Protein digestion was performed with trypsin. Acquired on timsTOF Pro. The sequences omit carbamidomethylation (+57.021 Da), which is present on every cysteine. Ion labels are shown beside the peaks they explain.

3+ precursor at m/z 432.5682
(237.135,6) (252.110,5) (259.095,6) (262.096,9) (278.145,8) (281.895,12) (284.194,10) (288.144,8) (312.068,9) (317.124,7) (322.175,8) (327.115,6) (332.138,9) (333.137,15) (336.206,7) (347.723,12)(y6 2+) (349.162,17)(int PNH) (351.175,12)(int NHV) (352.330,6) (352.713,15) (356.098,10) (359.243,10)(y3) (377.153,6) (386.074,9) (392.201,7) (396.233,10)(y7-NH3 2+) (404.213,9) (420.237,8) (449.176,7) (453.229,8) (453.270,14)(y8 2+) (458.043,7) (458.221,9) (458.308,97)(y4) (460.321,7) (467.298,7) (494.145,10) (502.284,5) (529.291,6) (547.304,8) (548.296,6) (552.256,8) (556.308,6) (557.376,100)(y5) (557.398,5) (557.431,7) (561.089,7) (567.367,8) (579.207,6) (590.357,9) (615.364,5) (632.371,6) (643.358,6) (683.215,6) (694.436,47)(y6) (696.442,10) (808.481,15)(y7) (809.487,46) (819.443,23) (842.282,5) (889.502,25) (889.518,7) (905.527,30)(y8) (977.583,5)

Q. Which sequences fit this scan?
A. TSMAPNHVVLAR - firm

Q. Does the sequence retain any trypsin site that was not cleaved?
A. Missed sites: 0.

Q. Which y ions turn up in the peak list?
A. y3, y4, y5, y6, y7 and y8.

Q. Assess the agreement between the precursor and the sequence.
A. Referenced to the computed m/z of 432.5678, the error is +0.9 ppm.